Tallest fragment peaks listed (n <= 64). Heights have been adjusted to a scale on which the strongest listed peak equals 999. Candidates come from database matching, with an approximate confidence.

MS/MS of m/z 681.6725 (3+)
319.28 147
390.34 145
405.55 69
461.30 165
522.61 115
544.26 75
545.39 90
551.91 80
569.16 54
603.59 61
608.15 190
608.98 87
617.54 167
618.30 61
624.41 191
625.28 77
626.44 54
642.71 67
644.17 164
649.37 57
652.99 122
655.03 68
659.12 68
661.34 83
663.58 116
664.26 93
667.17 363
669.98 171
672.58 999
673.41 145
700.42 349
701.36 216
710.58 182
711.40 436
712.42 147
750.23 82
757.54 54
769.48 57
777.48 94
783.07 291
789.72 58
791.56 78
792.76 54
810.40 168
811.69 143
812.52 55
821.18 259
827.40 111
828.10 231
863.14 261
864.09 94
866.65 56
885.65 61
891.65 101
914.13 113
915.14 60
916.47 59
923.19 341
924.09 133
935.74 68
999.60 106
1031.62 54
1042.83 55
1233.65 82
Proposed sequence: VVGFSPIPAMSM(ox)VSYAAGSR, good or VVGFSPIPAM(ox)SMVSYAAGSR, speculative
Same sequence; the site is what is uncertain.
Molecular formula: C90H143N23O27S2
Calculated mass: 2041.9965 Da
Intensity explained: 60%
Cleavages seen: 12 of 19
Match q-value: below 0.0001
Precursor neutral mass: 2041.996 Da
Marked peaks, taking the likeliest candidate:
319.28 147 y(3)
390.34 145 y(4)
405.55 69 n/a
461.30 165 y(5)
522.61 115 n/a
544.26 75 n/a
545.39 90 n/a
551.91 80 n/a
569.16 54 n/a
603.59 61 n/a
608.15 190 n/a
608.98 87 n/a
617.54 167 b(12)^2
618.30 61 n/a
624.41 191 y(6)
625.28 77 y(6) M+1
626.44 54 n/a
642.71 67 n/a
644.17 164 n/a
649.37 57 n/a
652.99 122 n/a
655.03 68 n/a
659.12 68 n/a
661.34 83 n/a
663.58 116 y(13)-18^2
664.26 93 n/a
667.17 363 b(13)^2
669.98 171 n/a
672.58 999 y(13)^2
673.41 145 n/a
700.42 349 b(7)
701.36 216 n/a
710.58 182 b(14)^2
711.40 436 y(7)
712.42 147 y(7) M+1
750.23 82 n/a
757.54 54 n/a
769.48 57 n/a
777.48 94 y(15)^2
783.07 291 b(15)-18^2
789.72 58 n/a
791.56 78 n/a
792.76 54 n/a
810.40 168 y(8)
811.69 143 n/a
812.52 55 n/a
821.18 259 y(16)^2
827.40 111 b(16)^2
828.10 231 n/a
863.14 261 b(17)^2
864.09 94 n/a
866.65 56 n/a
885.65 61 y(17)-18^2
891.65 101 b(18)^2
914.13 113 y(18)-18^2
915.14 60 n/a
916.47 59 n/a
923.19 341 y(18)^2
924.09 133 n/a
935.74 68 n/a
999.60 106 b(10)
1031.62 54 n/a
1042.83 55 n/a
1233.65 82 b(12)

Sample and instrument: The study's record names Bathymodiolus thermophilus and Bathymodiolus azoricus. The peptides result from digestion with trypsin. MS2 resolution: low (0.5 m/z tolerance).